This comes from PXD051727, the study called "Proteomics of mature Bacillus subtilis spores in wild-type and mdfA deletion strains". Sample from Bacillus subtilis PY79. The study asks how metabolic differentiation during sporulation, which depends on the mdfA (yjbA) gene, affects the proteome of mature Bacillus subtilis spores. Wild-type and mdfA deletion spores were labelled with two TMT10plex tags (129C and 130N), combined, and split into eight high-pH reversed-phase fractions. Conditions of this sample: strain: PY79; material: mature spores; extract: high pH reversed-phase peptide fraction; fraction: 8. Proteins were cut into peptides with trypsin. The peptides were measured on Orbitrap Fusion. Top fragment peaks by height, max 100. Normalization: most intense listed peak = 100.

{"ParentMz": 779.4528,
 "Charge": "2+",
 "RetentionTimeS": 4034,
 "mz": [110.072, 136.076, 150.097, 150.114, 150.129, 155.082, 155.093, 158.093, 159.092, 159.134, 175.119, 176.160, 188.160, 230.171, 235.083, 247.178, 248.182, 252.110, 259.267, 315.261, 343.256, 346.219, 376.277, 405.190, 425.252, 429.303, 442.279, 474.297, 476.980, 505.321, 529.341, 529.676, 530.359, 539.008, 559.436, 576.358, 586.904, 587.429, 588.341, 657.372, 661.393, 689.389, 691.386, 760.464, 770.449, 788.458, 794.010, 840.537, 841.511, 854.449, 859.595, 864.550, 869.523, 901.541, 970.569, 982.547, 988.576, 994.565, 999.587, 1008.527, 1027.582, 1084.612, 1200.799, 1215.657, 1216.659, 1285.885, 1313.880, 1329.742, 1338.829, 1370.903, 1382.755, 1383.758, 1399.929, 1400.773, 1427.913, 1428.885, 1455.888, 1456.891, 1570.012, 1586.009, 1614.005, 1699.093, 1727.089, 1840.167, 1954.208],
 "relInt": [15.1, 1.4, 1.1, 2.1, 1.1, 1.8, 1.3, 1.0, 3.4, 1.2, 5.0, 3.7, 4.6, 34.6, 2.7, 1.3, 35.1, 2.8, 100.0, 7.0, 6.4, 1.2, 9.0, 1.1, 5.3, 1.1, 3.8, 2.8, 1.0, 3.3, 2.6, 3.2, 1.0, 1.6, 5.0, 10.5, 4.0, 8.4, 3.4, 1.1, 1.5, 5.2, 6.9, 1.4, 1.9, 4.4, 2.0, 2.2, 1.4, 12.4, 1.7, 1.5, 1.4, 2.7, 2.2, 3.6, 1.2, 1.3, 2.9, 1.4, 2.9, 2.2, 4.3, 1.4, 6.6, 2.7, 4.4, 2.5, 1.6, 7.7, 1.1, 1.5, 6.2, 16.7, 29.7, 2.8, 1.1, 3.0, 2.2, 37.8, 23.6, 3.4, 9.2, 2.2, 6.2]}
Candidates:
1. (tmt)-LMNTVLSQPGIR (0.90)
Formula: C65[13C]4H121N18[15N]O19S
Error: -0.1 ppm
Explained intensity: 18%
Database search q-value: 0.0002
Protein match: Uncharacterized protein YqgO (yqgO, P54492)
Species: Bacillus subtilis
Measured neutral mass: 1556.891 Da
Order taken from the database: P9-I11
Interpreted peaks: y1-17 = 158.093, y1 = 175.119, whole tag = 230.171, a1 = 315.261, b1 = 343.256, y4-17 = 425.252, y4 = 442.279, b2 = 474.297, b3 = 588.341, y6 = 657.372, a4 = 661.393, b4 = 689.389, a5 = 760.464, y7 = 770.449, b5 = 788.458, y8 = 869.523, b6 = 901.541, y9 = 970.569, b7 = 988.576, y10 = 1084.612, y11 = 1215.657